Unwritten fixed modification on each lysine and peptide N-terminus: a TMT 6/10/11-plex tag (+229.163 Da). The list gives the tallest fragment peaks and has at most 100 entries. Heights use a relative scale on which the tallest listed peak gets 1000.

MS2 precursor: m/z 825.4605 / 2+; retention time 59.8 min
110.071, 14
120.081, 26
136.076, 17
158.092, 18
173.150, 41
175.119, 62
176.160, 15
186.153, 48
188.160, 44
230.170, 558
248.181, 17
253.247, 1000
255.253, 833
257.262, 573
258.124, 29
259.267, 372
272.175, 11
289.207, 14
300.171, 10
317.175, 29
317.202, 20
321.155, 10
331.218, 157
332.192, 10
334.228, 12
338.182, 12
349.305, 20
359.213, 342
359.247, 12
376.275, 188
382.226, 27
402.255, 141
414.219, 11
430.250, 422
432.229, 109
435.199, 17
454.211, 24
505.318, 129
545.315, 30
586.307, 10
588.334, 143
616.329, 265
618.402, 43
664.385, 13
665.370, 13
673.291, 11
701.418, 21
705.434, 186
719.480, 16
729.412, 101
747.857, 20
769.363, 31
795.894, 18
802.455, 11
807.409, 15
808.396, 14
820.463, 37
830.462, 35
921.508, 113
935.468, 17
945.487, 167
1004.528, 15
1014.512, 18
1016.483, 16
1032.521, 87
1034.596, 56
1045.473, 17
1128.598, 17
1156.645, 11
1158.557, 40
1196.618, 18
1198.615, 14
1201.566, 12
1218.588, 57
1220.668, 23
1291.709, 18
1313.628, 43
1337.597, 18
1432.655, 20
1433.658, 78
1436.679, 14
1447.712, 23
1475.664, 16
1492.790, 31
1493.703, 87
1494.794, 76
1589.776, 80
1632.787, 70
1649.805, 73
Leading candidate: EAWLTDSIEK, probability 99%
Modifications: only the fixed ones | Elemental formula: C69[13C]8H122N14[15N]2O23 | Calculated mass: 1648.9078 Da | Explained intensity: 42% | Cleavages seen: 9 of 9 | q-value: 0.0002 | Protein: Poly [ADP-ribose] polymerase (KIW84_074439, A0A9D4VTX5) | Position in protein: 255-264 | Neutral mass: 1648.906 Da | Stretches of unproven order: none
Fragment assignments: y1+ 376.275, y2+ 505.318, y3+ 618.402, y4+ 705.434, y5+ 820.463, y6+ 921.508, y7+ 1034.596, y8+ 1220.668, y9+ 1291.709, b1+ 359.213, b2+ 430.250, b3+ 616.329, b4+ 729.412, b5+ 830.462, b6+ 945.487, b7+ 1032.521, y1-NH3+ 359.247, y5-H2O+ 802.455, b7-H2O+ 1014.512, a1+ 331.218, a2+ 402.255, a3+ 588.334, a4+ 701.418, a7+ 1004.528, whole tag 230.170

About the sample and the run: The sample was sourced from Lathyrus oleraceus subsp. oleraceus. Recorded for this sample: material: seed protein isolate. Proteins were digested with trypsin. MS/MS acquired on Q Exactive.